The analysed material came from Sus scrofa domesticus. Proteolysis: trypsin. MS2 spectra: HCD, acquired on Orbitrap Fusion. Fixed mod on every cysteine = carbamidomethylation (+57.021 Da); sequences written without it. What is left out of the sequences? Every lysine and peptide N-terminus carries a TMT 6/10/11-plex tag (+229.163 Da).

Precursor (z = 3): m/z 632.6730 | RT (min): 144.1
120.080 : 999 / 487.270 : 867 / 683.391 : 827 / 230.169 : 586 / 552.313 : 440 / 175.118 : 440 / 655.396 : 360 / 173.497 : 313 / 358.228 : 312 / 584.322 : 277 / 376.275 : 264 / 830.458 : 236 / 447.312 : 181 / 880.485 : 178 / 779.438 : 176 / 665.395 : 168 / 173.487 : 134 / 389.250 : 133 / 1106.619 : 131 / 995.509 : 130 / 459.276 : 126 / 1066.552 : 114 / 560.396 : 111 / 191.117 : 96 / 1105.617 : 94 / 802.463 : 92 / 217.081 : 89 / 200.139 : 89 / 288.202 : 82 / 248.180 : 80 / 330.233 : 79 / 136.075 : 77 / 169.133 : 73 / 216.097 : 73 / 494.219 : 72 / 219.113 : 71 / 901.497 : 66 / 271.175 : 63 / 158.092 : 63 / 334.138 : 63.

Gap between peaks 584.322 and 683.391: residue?
The spacing comes out at 99.069. That corresponds to valine (V), residue mass 99.068.

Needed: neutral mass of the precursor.
Mass (neutral) 1894.997 Da, computed as (m/z − 1.00728) × 3.

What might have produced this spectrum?
QEPVFADTNIYTLR 99%

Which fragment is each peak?
120.080	immonium F
136.075	immonium Y
158.092	y1-17
175.118	y1
191.117	int FA-28
216.097	int TN
217.081	int DT
219.113	int FA
230.169	cleaved tag
271.175	y2-17
288.202	y2
330.233	a1
334.138	int FAD
358.228	b1
389.250	y3
459.276	a2
487.270	b2
552.313	y4
584.322	b3
655.396	a4
665.395	y5
683.391	b4
779.438	y6
802.463	a5
830.458	b5
880.485	y7
901.497	b6
995.509	y8
1066.552	y9

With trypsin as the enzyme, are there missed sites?
No site was missed.